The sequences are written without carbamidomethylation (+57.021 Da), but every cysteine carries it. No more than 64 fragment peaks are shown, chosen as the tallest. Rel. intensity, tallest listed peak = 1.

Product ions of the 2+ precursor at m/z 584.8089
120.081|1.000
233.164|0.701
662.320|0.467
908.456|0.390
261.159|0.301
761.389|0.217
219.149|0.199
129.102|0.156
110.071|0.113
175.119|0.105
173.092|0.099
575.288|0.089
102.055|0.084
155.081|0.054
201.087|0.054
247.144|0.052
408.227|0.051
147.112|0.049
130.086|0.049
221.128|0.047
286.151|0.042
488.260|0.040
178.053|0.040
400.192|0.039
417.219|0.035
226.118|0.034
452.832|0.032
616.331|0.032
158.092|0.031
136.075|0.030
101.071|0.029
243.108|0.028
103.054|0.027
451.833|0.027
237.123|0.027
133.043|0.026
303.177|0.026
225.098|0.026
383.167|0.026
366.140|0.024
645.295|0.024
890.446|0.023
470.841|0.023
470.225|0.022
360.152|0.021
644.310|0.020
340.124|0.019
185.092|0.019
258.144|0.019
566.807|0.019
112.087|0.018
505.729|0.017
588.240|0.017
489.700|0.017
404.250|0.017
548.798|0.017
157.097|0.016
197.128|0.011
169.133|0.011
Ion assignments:
  101.071 immonium Q
  112.087 immonium R-NH3
  120.081 immonium F
  158.092 y1-NH3
  175.119 y1
  219.149 internal-FV-CO
  233.164 a2
  243.108 internal-NQ
  247.144 internal-FV
  261.159 b2
  286.151 y2-NH3
  303.177 y2
  360.152 internal-SSAN
  400.192 y3-NH3
  408.227 b3
  417.219 y3
  488.260 y4
  575.288 y5
  644.310 y6-H2O
  645.295 y6-NH3
  662.320 y6
  761.389 y7
  890.446 y8-H2O
  908.456 y8
Proposed sequence: FIFVSSANQR, high, 99%
PTMs: none | Precursor error: -0.4 ppm | Share of listed intensity explained: 75% | Cleavages seen: 8 of 9 | Protein match: Complement component C7 (C7, A0ABK0M8W6) | Location: 323-332 | Observed mass: 1167.603 Da

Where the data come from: The analysed material came from Rattus norvegicus. The sample: method: nanoLC-MS/MS, data-dependent acquisition, label-free. Peptides were generated by digestion with trypsin.